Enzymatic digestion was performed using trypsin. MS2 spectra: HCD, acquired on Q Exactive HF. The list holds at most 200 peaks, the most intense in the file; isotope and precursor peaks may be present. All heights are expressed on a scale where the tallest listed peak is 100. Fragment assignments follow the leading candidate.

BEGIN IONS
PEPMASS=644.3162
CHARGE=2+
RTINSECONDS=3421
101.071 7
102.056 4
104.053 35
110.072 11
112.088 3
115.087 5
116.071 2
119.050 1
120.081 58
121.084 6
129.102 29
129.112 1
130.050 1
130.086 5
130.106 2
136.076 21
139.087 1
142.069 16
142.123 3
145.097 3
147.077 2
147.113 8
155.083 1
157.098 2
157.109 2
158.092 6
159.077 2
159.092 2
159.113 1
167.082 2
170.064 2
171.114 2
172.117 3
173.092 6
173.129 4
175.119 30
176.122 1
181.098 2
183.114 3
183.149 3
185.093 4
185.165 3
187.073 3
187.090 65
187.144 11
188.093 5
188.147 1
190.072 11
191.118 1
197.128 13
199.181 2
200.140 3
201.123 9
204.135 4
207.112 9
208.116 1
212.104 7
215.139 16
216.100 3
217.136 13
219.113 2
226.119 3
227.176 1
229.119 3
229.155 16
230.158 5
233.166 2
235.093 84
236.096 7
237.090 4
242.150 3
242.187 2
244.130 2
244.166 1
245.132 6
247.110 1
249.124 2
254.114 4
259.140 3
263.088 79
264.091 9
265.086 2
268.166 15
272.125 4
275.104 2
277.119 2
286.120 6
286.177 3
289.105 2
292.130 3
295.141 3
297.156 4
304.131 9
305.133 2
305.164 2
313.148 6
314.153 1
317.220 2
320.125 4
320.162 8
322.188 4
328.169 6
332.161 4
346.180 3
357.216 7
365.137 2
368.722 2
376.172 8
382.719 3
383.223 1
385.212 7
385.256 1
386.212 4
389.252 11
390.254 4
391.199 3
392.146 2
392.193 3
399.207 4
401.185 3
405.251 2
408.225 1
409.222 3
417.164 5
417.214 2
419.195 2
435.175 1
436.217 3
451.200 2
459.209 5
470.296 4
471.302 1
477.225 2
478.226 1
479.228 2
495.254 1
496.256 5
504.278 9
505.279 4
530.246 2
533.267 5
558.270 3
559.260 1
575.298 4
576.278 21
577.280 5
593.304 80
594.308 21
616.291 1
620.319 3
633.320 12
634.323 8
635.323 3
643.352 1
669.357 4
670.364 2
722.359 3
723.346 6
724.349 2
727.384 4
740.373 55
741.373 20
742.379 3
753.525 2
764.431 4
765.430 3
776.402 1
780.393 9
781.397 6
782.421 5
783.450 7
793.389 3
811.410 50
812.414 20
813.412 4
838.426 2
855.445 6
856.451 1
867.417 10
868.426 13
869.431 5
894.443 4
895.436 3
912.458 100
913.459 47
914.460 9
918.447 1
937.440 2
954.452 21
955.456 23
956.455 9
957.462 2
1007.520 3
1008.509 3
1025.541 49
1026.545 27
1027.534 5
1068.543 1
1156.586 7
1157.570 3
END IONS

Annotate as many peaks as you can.
104.053 = imm(M), 112.088 = imm(R-NH3), 120.081 = imm(F), 121.084 = imm(F) 13C, 145.097 = int. TA-CO, 155.083 = int. TA-H2O, 157.098 = int. PS-CO, 157.109 = y1-H2O+, 158.092 = y1-NH3+, 167.082 = int. PS-H2O, 173.092 = int. TA, 175.119 = y1+, 176.122 = y1+ 13C, 185.093 = int. PS, 187.144 = int. IT-CO, 188.147 = int. IT-CO 13C, 191.118 = int. AF-CO, 197.128 = int. IT-H2O, 215.139 = int. IT, 217.136 = int. MI-CO, 219.113 = int. AF, 235.093 = a2+, 236.096 = a2+ 13C, 245.132 = int. MI, 254.114 = int. PSS-H2O, 263.088 = b2+, 264.091 = b2+ 13C, 268.166 = int. ITA-H2O, 272.125 = int. PSS, 286.177 = int. ITA, 297.156 = y5++, 305.164 = y2-NH3+, 314.153 = int. FPS-H2O, 320.162 = int. TAF, 322.188 = y2+, 328.169 = int. MIT-H2O, 332.161 = int. FPS, 346.180 = int. MIT, 376.172 = b3+, 392.193 = y3-NH3+, 409.222 = y3+, 417.214 = int. MITA, 419.195 = int. FPSS, 459.209 = b4-H2O+, 477.225 = b4+, 479.228 = y4-NH3+, 496.256 = y4+, 530.246 = b5-H2O+, 575.298 = y5-H2O+, 576.278 = y5-NH3+, 577.280 = y5-NH3+ 13C, 593.304 = y5+, 594.308 = y5+ 13C, 722.359 = y6-H2O+, 723.346 = y6-NH3+, 724.349 = y6-NH3+ 13C, 740.373 = y6+, 741.373 = y6+ 13C, 742.379 = y6+ 13C2, 811.410 = y7+, 812.414 = y7+ 13C, 813.412 = y7+ 13C2, 894.443 = y8-H2O+, 912.458 = y8+, 913.459 = y8+ 13C, 914.460 = y8+ 13C2, 1008.509 = y9-NH3+, 1025.541 = y9+, 1026.545 = y9+ 13C, 1156.586 = y10+

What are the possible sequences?
MMITAFPSSFR
Conf.: very high

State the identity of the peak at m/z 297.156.
m/z 297.156: y5++, the last 5 residues (PSSFR), charge 2+.

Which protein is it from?
Tripeptidyl-peptidase 2 (TppII, Q9V6K1), residues 1429 to 1439.

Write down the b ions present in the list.
b2, b3 and b4.